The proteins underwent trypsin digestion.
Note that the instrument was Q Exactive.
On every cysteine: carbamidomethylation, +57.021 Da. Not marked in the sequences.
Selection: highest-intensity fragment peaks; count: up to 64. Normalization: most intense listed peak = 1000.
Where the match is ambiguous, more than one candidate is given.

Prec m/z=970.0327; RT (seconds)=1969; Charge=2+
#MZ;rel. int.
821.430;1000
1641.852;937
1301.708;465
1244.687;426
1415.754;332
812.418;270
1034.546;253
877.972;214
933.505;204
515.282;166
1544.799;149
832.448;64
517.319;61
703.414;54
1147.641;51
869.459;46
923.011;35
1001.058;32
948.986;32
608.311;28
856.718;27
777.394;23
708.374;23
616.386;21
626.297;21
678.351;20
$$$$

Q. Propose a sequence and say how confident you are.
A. AILPENGPLTTESVTIQR (near certain)

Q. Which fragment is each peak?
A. {"y4": 517.32, "y5": 616.39, "y6": 703.41, "y7": 832.45, "y8": 933.51, "y9": 1034.55, "y10": 1147.64, "y11": 1244.69, "y12": 1301.71, "y13": 1415.75, "y13^2+": 708.37, "y14": 1544.80, "y15": 1641.85, "y15^2+": 821.43, "y16^2+": 877.97, "y15-H2O^2+": 812.42, "y16-NH3^2+": 869.46, "b7-NH3": 678.35, "internal PENGPL": 608.31}

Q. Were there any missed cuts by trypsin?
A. It has none.

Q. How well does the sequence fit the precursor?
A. That is an error of +4.5 ppm, since the calculated m/z is 970.0284.